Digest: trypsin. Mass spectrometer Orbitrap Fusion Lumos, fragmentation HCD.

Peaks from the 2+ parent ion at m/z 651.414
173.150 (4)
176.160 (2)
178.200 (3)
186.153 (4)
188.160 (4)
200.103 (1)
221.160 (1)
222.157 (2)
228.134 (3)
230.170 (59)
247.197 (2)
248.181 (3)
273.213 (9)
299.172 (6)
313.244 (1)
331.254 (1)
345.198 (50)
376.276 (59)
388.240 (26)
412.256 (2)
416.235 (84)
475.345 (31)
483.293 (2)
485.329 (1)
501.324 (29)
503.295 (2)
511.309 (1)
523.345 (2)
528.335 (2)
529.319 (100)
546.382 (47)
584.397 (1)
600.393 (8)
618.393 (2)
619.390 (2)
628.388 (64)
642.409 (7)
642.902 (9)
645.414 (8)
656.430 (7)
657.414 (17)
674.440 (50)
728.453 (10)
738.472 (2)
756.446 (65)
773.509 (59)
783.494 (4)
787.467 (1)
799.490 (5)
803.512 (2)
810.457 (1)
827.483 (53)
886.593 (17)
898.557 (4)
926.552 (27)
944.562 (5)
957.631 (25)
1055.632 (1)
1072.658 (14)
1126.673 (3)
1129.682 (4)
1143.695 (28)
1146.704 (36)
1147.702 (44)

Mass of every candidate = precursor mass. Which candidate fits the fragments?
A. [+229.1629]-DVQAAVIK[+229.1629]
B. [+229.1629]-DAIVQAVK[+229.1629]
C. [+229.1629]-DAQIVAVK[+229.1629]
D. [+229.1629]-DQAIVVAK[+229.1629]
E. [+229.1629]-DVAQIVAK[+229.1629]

Choice B ([+229.1629]-DAIVQAVK[+229.1629]).

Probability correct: 0.99
Explained peaks: 529.32 -> b3+; 416.24 -> b2+; 756.45 -> b5+; 628.39 -> b4+; 230.17 -> cleaved tag; 773.51 -> y5+; 376.28 -> y1+; 827.48 -> b6+; 345.20 -> b1+; 674.44 -> y4+; 546.38 -> y3+; 475.35 -> y2+; 501.32 -> a3+; 926.55 -> b7+; 388.24 -> a2+; 957.63 -> y7+; 886.59 -> y6+; 657.41 -> y4-NH3+; 728.45 -> a5+; 642.90 -> p-NH3++; 600.39 -> a4+; 656.43 -> y4-H2O+; 642.41 -> p-H2O++; 299.17 -> int VQA; 799.49 -> a6+; 898.56 -> a7+; 228.13 -> int VQ; 412.26 -> int AIVQ; 511.31 -> b3-H2O+; 810.46 -> b6-NH3+; 200.10 -> int QA